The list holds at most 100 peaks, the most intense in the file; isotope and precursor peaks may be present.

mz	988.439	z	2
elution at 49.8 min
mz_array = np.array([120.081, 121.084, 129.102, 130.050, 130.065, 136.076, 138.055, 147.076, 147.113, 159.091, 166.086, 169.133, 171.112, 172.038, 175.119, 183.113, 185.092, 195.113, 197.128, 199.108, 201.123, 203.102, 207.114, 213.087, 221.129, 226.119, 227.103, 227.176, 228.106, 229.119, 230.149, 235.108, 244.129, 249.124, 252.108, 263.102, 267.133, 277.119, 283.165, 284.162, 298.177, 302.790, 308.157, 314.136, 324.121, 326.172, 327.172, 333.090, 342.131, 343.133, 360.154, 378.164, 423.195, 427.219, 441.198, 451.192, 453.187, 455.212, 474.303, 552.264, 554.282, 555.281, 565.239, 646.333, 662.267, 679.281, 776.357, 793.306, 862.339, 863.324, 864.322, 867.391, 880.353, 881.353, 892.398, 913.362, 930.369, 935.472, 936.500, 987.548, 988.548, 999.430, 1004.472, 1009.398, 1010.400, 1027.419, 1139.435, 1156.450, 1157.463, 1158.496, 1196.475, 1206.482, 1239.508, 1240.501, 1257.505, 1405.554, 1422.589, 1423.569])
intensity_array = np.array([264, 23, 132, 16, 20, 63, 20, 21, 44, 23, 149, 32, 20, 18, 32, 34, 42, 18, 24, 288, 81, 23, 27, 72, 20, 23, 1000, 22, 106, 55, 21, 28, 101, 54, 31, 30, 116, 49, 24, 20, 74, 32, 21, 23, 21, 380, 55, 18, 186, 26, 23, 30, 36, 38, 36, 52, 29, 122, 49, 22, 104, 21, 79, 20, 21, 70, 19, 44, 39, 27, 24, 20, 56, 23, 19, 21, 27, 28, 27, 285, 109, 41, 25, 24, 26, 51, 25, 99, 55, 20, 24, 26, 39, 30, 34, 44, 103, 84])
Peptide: LDPEVPESHNNGGSFETF
P(correct): 85%
Competing matches: other (15%)
Modified residues: none; Monoisotopic mass: 1974.8595 Da; Share of listed intensity explained: 37%; Cleavages seen: 7 of 17; Peptide ends: one end was not made by the enzyme
Fragment matches: y1 166.086, y2 267.133, y13 1422.589, b2 229.119, b3 326.172, b4 455.212, b5 554.282, b9 1004.472, y2-H2O 249.124, y3-H2O 378.164, y13-NH3 1405.554, b3-H2O 308.157, a2 201.123, a3 298.177, a4 427.219, PES internal 314.136, DPE-H2O internal 324.121, DPE internal 342.131, DPEV internal 441.198, PESH internal 451.192, SHNN internal 453.187, PEVPE internal 552.264, PESHN internal 565.239, PESHNN internal 679.281, Imm-F 120.081, Imm-F 13C 121.084, b3 13C 327.172, DPE internal 13C 343.133, b5 13C 555.281

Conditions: Experimental condition: material: conidial surface peptides (trypsin shaving); medium: potato dextrose agar. Proteolysis: trypsin. The experiment used Q Exactive HF as its mass spectrometer.